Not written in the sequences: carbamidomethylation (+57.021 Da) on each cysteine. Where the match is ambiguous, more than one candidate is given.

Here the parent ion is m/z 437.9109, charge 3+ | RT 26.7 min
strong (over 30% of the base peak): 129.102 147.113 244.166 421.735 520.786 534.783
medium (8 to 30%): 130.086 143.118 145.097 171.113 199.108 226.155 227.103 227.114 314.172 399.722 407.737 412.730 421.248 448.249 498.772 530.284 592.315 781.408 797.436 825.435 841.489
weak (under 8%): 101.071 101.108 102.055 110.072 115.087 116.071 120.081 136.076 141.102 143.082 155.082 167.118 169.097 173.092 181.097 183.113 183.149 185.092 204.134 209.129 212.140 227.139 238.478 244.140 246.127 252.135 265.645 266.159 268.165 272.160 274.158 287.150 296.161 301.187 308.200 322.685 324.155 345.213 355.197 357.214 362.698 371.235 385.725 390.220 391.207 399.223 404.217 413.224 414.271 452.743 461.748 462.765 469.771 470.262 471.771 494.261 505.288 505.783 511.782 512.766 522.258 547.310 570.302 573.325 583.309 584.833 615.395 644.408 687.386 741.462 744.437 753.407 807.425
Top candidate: SRFRPPTPEPK [very high, 99%]
Theoretical neutral mass: 1310.7095 Da | Precursor mass error: +1.0 ppm | Intensity explained: 55% | From protein: Large ribosomal subunit protein mL45 (Mrpl45, Q9D0Q7) | Protein's organism: Mus musculus | Measured neutral mass: 1310.711 Da | Order not shown by the fragments: S1-R2, P6-T7, P8-E9
Fragment matches:
m/z 101.108: Imm-K
m/z 102.055: Imm-E
m/z 120.081: Imm-F
m/z 129.102: y1-H2O
m/z 130.086: y1-NH3
m/z 147.113: y1
m/z 171.113: internal PT-CO
m/z 181.097: internal PT-H2O
m/z 199.108: internal PT
m/z 226.155: y2-H2O
m/z 227.103: internal PE
m/z 227.114: b2-NH3
m/z 227.139: y2-NH3
m/z 244.140: b2
m/z 244.166: y2
m/z 265.645: b4-NH3++
m/z 274.158: b4++
m/z 296.161: internal PPT
m/z 314.172: b5-NH3++
m/z 322.685: b5++
m/z 324.155: internal PEP
m/z 355.197: y3-H2O
m/z 362.698: b6-NH3++
m/z 391.207: b3
m/z 412.730: b7-H2O++
m/z 413.224: b7-NH3++
m/z 421.735: b7++
m/z 452.743: y8-NH3++
m/z 461.748: b8-NH3++
m/z 470.262: y4
m/z 522.258: internal PPTPE
m/z 530.284: b4-NH3
m/z 534.783: b9++
m/z 547.310: b4
m/z 583.309: b10++
m/z 825.435: b7-NH3

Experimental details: Taxonomy: Mus musculus. Recorded for this sample: fraction: SAX fraction pH 11. Proteins were proteolysed with trypsin. Precursors were fragmented using HCD.